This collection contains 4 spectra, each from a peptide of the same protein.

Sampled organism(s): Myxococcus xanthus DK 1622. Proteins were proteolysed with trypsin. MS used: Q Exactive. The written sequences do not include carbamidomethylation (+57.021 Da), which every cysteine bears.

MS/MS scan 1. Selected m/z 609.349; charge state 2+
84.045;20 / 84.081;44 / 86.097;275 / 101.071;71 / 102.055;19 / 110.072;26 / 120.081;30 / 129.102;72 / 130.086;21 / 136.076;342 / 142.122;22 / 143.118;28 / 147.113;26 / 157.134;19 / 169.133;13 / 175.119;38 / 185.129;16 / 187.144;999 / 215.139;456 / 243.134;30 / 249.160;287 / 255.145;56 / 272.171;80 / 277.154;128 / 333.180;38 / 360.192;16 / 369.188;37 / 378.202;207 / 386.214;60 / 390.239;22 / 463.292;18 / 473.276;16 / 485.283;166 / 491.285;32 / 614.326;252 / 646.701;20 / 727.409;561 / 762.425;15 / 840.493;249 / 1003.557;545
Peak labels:
* 175.119 = y1 +R
* 272.171 = y2 +P
* 386.214 = y3 +N
* 485.283 = y4 +V
* 614.326 = y5 +E
* 727.409 = y6 +L
* 840.493 = y7 +I
* 1003.557 = y8 +Y
* 215.139 = b2 +TI
* 378.202 = b3 +Y
* 491.285 = b4 +I
* 255.145 = y2-NH3
* 369.188 = y3-NH3
* 360.192 = b3-H2O
* 473.276 = b4-H2O
* 187.144 = a2
* 463.292 = a4
* 243.134 = internal LE
* 249.160 = internal IY-CO
* 277.154 = internal IY
* 390.239 = internal IYI
* 84.045 = imm E-H2O
* 86.097 = imm L/I
* 102.055 = imm E
* 136.076 = imm Y
Plausible peptides:
- TIYILEVNPR, near certain, 99%

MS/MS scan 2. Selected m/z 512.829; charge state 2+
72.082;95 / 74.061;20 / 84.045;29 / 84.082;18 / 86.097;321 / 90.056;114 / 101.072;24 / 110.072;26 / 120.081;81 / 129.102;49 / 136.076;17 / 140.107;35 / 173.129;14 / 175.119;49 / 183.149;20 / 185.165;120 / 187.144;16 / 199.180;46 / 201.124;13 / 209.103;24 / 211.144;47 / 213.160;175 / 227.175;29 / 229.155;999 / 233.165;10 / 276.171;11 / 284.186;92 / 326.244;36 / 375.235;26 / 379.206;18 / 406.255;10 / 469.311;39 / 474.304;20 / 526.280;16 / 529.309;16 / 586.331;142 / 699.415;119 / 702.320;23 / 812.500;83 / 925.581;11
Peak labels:
* 175.119 = y1 +R
* 529.309 = y5
* 586.331 = y6 +G
* 699.415 = y7 +L
* 812.500 = y8 +I
* 925.581 = y9 +L
* 213.160 = b2 +VL
* 326.244 = b3 +I
* 185.165 = a2
* 72.082 = imm V
* 86.097 = imm L/I
Plausible peptides:
- VLILGSGPIR, near certain, 99%
Likely co-fragmented peptide: HAGIFATIFKGSQSQVTVR, charge 4, m/z 512.53; its peaks: b2 209.103, y3 375.235, b4 379.206, y4 474.304, b5 526.280

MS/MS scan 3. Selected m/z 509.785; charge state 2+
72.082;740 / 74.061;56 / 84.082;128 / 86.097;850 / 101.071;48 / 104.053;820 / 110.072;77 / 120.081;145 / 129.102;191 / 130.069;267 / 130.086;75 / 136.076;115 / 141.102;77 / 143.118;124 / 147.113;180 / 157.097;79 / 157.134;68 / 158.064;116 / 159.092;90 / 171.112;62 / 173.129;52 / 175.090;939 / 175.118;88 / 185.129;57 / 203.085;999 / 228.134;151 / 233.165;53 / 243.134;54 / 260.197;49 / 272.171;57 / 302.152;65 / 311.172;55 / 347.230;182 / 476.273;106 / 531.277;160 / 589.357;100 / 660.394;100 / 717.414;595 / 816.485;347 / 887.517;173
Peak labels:
* 147.113 = y1 +K
* 260.197 = y2 +L
* 347.230 = y3 +S
* 476.273 = y4 +E
* 589.357 = y5 +L
* 660.394 = y6 +A
* 717.414 = y7 +G
* 816.485 = y8 +V
* 887.517 = y9 +A
* 203.085 = b2 +MA
* 302.152 = b3 +V
* 129.102 = y1-H2O
* 130.086 = y1-NH3
* 175.090 = a2
* 143.118 = internal AV-CO
* 157.097 = internal VG
* 157.134 = internal AL-CO
* 171.112 = internal AV
* 185.129 = internal AL
* 228.134 = internal AVG
* 243.134 = internal LE
* 72.082 = imm V
* 84.082 = imm K-NH3
* 86.097 = imm L/I
* 104.053 = imm M
Plausible peptides:
- MAVGALESLK, near certain, 99%

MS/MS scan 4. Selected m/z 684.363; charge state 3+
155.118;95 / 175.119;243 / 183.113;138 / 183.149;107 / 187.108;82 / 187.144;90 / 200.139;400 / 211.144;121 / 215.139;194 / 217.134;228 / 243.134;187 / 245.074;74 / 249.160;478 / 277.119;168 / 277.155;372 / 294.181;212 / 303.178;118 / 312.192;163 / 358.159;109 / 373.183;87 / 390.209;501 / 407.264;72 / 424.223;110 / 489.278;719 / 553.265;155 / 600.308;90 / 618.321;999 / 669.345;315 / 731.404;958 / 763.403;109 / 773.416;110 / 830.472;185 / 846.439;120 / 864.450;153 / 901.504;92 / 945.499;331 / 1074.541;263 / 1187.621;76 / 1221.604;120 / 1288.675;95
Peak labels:
* 175.119 = y1 +R
* 303.178 = y2 +Q
* 390.209 = y3 +S
* 489.278 = y4 +V
* 618.321 = y5 +E
* 731.404 = y6 +L
* 830.472 = y7 +V
* 945.499 = y8 +D
* 1074.541 = y9 +E
* 1187.621 = y10 +I
* 1288.675 = y11 +T
* 277.155 = b2 +LY
* 424.223 = b3 +F
* 553.265 = b4 +E
* 763.403 = b6 +PL
* 864.450 = b7 +T
* 1221.604 = b10 +IED
* 373.183 = y3-NH3
* 600.308 = y5-H2O
* 846.439 = b7-H2O
* 249.160 = a2
* 183.149 = internal PL-CO
* 187.108 = internal VS
* 187.144 = internal LT-CO
* 211.144 = internal PL
* 215.139 = internal LT
* 243.134 = internal IE
* 277.119 = internal FE
* 294.181 = internal PLT-H2O
* 312.192 = internal PLT
* 358.159 = internal IED
* 669.345 = internal PLTIED
Plausible peptides:
- LYFEPLTIEDVLEVSQR, near certain, 99%

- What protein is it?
  Carbamoyl phosphate synthase large chain (carB, Q1D6Y8).

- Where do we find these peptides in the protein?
  VLILGSGPIR (562-571), LYFEPLTIEDVLEVSQR (616-632), TIYILEVNPR (837-846), MAVGALESLK (1050-1059).

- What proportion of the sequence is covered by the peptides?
  That is 47 of 1083 residues, so 4%.